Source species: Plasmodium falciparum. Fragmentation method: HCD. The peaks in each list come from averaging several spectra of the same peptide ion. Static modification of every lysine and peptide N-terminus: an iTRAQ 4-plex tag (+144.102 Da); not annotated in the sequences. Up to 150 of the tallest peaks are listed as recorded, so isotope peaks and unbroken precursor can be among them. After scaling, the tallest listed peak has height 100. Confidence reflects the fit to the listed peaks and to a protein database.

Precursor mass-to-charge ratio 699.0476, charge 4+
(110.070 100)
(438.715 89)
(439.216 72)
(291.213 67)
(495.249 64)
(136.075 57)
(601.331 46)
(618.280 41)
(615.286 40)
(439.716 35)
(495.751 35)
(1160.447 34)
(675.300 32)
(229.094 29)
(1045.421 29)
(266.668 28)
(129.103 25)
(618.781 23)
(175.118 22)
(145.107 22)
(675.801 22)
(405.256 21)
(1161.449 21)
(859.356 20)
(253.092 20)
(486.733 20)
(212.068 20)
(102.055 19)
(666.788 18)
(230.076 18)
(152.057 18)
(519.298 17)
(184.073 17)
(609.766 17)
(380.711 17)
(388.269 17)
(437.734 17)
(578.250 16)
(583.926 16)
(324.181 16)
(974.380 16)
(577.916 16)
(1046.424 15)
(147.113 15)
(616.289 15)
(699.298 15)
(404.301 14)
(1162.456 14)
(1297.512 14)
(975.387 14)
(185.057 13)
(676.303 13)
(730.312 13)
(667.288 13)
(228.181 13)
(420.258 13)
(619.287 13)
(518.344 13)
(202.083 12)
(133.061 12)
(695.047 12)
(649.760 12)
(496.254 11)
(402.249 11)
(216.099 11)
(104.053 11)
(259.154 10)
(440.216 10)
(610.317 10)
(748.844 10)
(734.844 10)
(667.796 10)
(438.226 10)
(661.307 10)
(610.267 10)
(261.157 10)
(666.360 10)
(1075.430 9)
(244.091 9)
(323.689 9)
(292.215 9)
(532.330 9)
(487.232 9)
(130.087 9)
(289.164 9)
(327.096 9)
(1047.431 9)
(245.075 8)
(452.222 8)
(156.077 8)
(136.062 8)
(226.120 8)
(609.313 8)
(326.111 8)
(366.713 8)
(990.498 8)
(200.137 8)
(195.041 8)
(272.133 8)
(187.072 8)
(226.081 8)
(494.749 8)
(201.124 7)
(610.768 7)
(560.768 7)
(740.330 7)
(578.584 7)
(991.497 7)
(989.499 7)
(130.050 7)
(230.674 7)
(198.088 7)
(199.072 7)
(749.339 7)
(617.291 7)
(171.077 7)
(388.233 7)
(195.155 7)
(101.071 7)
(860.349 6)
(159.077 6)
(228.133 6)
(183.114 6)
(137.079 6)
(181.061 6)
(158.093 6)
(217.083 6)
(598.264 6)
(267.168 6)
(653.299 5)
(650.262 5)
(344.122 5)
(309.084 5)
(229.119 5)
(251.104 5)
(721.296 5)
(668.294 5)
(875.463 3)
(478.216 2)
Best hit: KDNNNDMDNFHDADEDYYNR
Est. probability: 99%
Competing matches: none in contention
Mods: only the fixed ones
Formula: C110[13C]6H165N33[15N]2O44S
Theoretical neutral mass: 2792.1612 Da
Intensity explained: 54%
Residues whose order the peaks leave open: K1-D2
Labelled peaks:
175.118: y1+
289.164: y2+
452.222: y3+
615.286: y4+
730.312: y5+
859.356: y6+
974.380: y7+
1045.421: y8+
1160.447: y9+
1297.512: y10+
532.330: b2+
266.668: b2++
323.689: b3++
380.711: b4++
437.734: b5++
989.499: b6+
495.249: b6++
560.768: b7++
618.280: b8++
675.300: b9++
748.844: b10++
158.093: y1-NH3+
272.133: y2-NH3+
598.264: y4-NH3+
486.733: b6-NH3++
609.766: b8-NH3++
666.788: b9-NH3++
740.330: b10-NH3++
159.077: int(DA-CO)
187.072: int(DA)
202.083: int(DN-CO)
217.083: int(DE-CO)
229.094: int(NN)
230.076: int(DN)
245.075: int(DE)
253.092: int(HD)
344.122: int(DNN)
102.055: immonium E
104.053: immonium M
110.070: immonium H
136.075: immonium Y
145.107: whole tag
137.079: immonium Y M+1
267.168: b2++ M+1
487.232: b6-NH3++ M+1
495.751: b6++ M+1
496.254: b6++ M+2
610.267: b8-NH3++ M+1
610.768: b8-NH3++ M+2
616.289: y4+ M+1
617.291: y4+ M+2
618.781: b8++ M+1
619.287: b8++ M+2
667.288: b9-NH3++ M+1
667.796: b9-NH3++ M+2
668.294: b9-NH3++ M+3
675.801: b9++ M+1
676.303: b9++ M+2
749.339: b10++ M+1
860.349: y6+ M+1
975.387: y7+ M+1
990.498: b6+ M+1
991.497: b6+ M+2
1046.424: y8+ M+1
1047.431: y8+ M+2
1161.449: y9+ M+1
1162.456: y9+ M+2